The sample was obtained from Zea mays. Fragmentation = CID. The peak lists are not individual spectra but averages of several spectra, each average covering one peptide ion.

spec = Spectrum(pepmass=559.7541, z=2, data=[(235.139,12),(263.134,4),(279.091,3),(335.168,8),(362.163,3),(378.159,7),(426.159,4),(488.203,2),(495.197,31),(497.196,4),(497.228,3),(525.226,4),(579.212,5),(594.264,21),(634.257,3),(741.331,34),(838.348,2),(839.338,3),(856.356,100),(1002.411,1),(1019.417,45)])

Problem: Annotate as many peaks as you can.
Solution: 335.168 -> y3+ +GMK | 495.197 -> y4+ +C[+57.0215] | 594.264 -> y5+ +V | 741.331 -> y6+ +F | 856.356 -> y7+ +D | 1019.417 -> y8+ +Y | 263.134 -> b2+ +VY | 378.159 -> b3+ +D | 525.226 -> b4+ +F | 838.348 -> y7-H2O+ | 235.139 -> a2+ | 497.228 -> a4+ | 279.091 -> internal YD | 362.163 -> internal DFV | 426.159 -> internal YDF

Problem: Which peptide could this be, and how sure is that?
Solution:
- VYDFVC[+57.0215]GMK (prob. 99%)